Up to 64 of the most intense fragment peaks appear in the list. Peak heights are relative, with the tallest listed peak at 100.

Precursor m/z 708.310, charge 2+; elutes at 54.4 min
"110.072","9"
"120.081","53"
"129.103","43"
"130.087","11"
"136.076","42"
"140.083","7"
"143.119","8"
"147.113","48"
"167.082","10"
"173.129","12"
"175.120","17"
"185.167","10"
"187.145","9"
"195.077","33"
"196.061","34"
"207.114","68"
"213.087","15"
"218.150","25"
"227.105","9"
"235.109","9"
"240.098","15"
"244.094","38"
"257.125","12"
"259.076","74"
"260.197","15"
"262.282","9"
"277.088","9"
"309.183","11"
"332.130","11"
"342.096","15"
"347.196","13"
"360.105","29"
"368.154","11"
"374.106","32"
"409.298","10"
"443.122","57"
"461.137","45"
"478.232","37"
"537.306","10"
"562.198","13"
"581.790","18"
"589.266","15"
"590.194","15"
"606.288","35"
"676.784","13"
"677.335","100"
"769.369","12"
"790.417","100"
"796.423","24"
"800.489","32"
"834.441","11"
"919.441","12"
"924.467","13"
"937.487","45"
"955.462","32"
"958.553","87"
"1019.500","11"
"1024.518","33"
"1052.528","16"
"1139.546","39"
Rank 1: EM[Oxidation]DSFLAQMEAK (0.99)
Modified residues: oxidation on M2; Molecular formula: C59H94N14O22S2; Calculated mass: 1414.6109 Da; Intensity explained: 54%; Protein: DnaJ homolog subfamily C member 9 (Dnajc9, Q91WN1); Protein positions: 230-241; Organism: Mus musculus
Peak labels:
147.113 → y1+
218.150 → y2+
347.196 → y3+
478.232 → y4+
606.288 → y5+
677.335 → y6+
790.417 → y7+
937.487 → y8+
1024.518 → y9+
1139.546 → y10+
277.088 → b2+
129.103 → y1-H2O+
130.087 → y1-NH3+
589.266 → y5-NH3+
213.087 → b2-CH4SO+
259.076 → b2-H2O+
374.106 → b3-H2O+
461.137 → b4-H2O+
207.114 → internal SF-CO
235.109 → internal SF
332.130 → internal MEA
120.081 → imm(F)

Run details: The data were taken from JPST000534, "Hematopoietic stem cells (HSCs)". Species sampled: Mus musculus. The sample: material: hematopoietic stem cells. The proteins underwent trypsin digestion. Instrument | Orbitrap Fusion Lumos.